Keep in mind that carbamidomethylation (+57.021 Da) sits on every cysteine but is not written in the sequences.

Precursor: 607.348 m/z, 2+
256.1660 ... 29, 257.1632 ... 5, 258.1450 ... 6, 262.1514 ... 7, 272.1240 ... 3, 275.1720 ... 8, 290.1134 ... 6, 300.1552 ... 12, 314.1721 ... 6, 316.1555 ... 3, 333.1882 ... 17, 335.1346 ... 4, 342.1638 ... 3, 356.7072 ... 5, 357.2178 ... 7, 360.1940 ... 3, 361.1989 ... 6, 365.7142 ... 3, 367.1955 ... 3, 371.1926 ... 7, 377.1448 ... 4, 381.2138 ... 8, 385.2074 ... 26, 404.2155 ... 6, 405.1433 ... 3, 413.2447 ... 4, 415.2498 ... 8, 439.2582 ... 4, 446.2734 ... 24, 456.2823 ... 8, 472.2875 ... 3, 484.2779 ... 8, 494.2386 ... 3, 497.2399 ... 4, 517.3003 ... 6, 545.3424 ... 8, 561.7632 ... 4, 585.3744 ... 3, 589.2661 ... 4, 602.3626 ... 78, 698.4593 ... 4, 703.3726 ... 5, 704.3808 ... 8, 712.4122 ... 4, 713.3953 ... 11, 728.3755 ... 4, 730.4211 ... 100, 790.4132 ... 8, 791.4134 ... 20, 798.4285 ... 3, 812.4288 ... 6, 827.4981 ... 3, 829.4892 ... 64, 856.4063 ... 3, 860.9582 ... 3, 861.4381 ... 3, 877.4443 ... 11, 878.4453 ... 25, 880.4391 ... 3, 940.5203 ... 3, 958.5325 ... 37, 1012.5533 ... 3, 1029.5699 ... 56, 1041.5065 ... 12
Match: ALAEVQGVIASR, 0.99
PTMs: none
Calculated mass: 1212.6826 Da
Bonds covered: 9 of 11
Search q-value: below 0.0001
From protein: Kinetoplast-associated protein (MXAN_2297, Q1DA05)
Position in protein: 325-336
Order taken from the database: A1-L2, S11-R12
Ion assignments: 262.15 y2 | 333.19 y3 | 446.27 y4 | 545.34 y5 | 602.36 y6 | 730.42 y7 | 365.71 y7^2 | 829.49 y8 | 415.25 y8^2 | 958.53 y9 | 1029.57 y10 | 256.17 b3 | 385.21 b4 | 484.28 b5 | 712.41 y7-18 | 713.40 y7-17 | 356.71 y7-18^2 | 940.52 y9-18 | 367.20 b4-18 | 456.28 a5 | 300.16 int. AEV | 314.17 int. LAE
Another precursor seems to contribute: GNYSSWLEQK, 2+, precursor 606.29. Ions: 275.17 y2 | 335.13 b3 | 404.22 y3 | 517.30 y4 | 790.41 y6 | 877.44 y7

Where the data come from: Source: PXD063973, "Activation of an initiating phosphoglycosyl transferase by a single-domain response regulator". Species: Myxococcus xanthus DK 1622. Sample details: strain: DK1622 background; material: cells. Proteins were digested with trypsin. Data were collected with HCD fragmentation on Orbitrap Exploris 480.